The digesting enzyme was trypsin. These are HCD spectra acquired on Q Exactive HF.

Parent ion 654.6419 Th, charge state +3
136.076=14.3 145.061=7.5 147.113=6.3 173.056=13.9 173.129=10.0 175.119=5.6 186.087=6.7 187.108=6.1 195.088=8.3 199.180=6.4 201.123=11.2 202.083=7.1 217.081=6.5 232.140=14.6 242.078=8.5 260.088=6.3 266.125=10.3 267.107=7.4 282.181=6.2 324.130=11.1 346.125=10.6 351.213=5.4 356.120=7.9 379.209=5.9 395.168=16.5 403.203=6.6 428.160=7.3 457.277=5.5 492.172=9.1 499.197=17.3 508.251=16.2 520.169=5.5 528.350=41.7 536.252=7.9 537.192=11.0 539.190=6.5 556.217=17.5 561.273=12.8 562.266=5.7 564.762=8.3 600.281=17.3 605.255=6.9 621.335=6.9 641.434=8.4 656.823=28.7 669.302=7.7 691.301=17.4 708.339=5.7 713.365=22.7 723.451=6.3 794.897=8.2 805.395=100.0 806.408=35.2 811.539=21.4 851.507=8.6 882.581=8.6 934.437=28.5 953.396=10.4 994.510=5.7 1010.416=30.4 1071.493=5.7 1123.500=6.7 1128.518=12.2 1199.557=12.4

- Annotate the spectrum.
  136.076: imm. Y | 145.061: a2 | 173.056: b2 | 175.119: y1 | 186.087: internal-AN | 195.088: internal-GH | 202.083: internal-SN | 242.078: b3-18 | 260.088: b3 | 266.125: internal-AGH | 267.107: internal-HE | 324.130: internal-GHE | 356.120: b4-18 | 379.209: internal-IAGH | 395.168: internal-AGHE | 403.203: y3 | 520.169: b5-17 | 536.252: y9^2 | 537.192: b5 | 561.273: y5 | 564.762: y10^2 | 600.281: y11^2 | 656.823: y12^2 | 708.339: y6 | 713.365: y13^2 | 794.897: y14^2 | 805.395: y7 | 934.437: y8 | 1071.493: y9 | 1128.518: y10 | 1199.557: y11

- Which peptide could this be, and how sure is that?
  DGSNYIIAGHEPFSANNR
Confidence: 99%
Could also be: n/a

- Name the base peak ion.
  The peak at m/z 805.395 is y7: the last 7 residues (PFSANNR), charge 1+.

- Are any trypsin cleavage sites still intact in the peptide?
  It has none.

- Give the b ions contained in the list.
  b2, b3 and b5.

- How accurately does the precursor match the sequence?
  Error in ppm: +0.6 (calculated m/z 654.6415).